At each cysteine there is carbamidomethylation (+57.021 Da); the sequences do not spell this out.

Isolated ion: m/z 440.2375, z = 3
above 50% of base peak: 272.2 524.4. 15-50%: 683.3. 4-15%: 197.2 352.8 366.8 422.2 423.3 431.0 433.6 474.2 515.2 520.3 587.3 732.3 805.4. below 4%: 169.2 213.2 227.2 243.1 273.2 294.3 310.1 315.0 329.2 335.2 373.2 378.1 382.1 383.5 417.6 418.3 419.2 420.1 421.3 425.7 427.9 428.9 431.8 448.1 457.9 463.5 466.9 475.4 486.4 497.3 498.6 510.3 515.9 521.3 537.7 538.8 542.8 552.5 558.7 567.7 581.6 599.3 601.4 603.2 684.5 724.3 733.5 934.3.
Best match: IEKN(deam)FVISDPR
Reliability: 98%
Could also be: none
Modifications: deamidation on N4; Molecular formula: C59H95N15O19; Precursor error: -1.7 ppm; Explained intensity: 57%; Bond coverage: 5 of 10; Observed mass: 1317.691 Da
Peaks accounted for: 243.1 b2, 272.2 y2, 294.3 y5(2+), 366.8 b6(2+), 423.3 b7(2+), 466.9 b8(2+), 474.2 y4, 524.4 b9(2+), 538.8 y9(2+), 587.3 y5, 732.3 b6, 733.5 b6 iso1

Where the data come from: Species: Arabidopsis thaliana. Sample details: material: recombinant phototropin2 protein. Digestion was done with trypsin. Fragment spectra were generated by CID and measured on LTQ Orbitrap. Fragment masses are of low resolution, good to about 0.5 m/z.